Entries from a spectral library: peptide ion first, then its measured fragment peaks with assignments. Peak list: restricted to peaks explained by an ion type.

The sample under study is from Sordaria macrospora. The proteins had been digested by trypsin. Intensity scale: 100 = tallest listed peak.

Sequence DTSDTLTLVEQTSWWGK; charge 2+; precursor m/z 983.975
[147.113]=8.7 (y1)
[159.092]=9.6 (imm(W))
[186.123]=7.3 (y2-H2O)
[187.144]=7.0 (TL-CO internal)
[189.087]=20.1 (a2)
[199.071]=13.0 (b2-H2O)
[204.135]=53.5 (y2)
[215.139]=13.3 (TL internal)
[217.082]=38.1 (b2)
[286.104]=37.8 (b3-H2O)
[304.114]=28.6 (b3)
[312.156]=6.5 (DTL-H2O internal)
[330.166]=10.0 (DTL internal)
[390.214]=79.5 (y3)
[401.130]=12.9 (b4-H2O)
[405.162]=6.9 (TSDT internal)
[419.141]=15.8 (b4)
[431.214]=5.8 (DTLT internal)
[502.178]=32.8 (b5-H2O)
[520.189]=39.5 (b5)
[576.295]=40.9 (y4)
[615.260]=34.8 (b6-H2O)
[633.273]=26.5 (b6)
[663.326]=40.3 (y5)
[716.310]=38.8 (b7-H2O)
[734.323]=20.3 (b7)
[764.374]=40.0 (y6)
[829.396]=26.2 (b8-H2O)
[847.407]=12.2 (b8)
[875.409]=12.5 (y7-NH3)
[892.434]=35.2 (y7)
[928.463]=16.5 (b9-H2O)
[946.473]=12.6 (b9)
[1003.466]=19.3 (y8-H2O)
[1021.475]=97.9 (y8)
[1103.521]=9.9 (y9-NH3)
[1120.544]=100.0 (y9)
[1233.626]=55.1 (y10)
[1334.676]=74.9 (y11)
[1447.767]=15.5 (y12)
[1448.771]=23.4 (y12+i)
How sure: 0.99